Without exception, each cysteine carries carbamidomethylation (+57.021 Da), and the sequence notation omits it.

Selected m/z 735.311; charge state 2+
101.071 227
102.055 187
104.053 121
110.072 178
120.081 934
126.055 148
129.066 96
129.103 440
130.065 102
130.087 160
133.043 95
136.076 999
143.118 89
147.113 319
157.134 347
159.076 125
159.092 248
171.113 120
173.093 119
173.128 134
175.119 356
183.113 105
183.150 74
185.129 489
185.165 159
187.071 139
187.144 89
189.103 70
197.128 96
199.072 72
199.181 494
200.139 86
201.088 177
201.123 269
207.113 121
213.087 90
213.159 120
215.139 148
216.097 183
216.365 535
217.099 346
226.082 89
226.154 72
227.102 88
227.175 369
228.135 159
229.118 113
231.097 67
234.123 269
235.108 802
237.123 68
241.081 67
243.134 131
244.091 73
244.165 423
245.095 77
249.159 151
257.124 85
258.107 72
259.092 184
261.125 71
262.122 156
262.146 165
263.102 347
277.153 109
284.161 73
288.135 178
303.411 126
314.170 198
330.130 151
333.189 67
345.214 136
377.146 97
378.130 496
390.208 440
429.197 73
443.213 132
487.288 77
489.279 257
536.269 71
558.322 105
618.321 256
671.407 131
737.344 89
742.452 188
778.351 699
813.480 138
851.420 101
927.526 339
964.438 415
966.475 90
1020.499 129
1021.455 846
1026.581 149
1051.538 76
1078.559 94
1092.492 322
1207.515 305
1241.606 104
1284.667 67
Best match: N(deam)FDAGWCEVGASR (confident, 98%)
Modified residues: deamidation on N1
Molecular formula: C62H88N18O22S
Matched intensity: 36%
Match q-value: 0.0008
Taxon: Mus musculus
Neutral mass: 1468.607 Da
Peak assignments: 175.12 (y1), 333.19 (y3), 390.21 (y4), 489.28 (y5), 618.32 (y6), 778.35 (y7), 964.44 (y8), 1021.46 (y9), 1092.49 (y10), 1207.52 (y11), 263.10 (b2), 378.13 (b3), 245.10 (b2-H2O), 235.11 (a2), 216.10 (GAS internal), 228.14 (VGA internal), 244.09 (DAG internal), 102.06 (imm. E), 120.08 (imm. F), 133.04 (imm. C(cam)), 159.09 (imm. W)

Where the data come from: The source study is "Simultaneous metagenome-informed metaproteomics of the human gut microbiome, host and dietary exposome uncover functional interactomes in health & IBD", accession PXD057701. The study's record names Homo sapiens and Mus musculus. Peptides were produced with trypsin as the protease. Peptide fragmentation: HCD.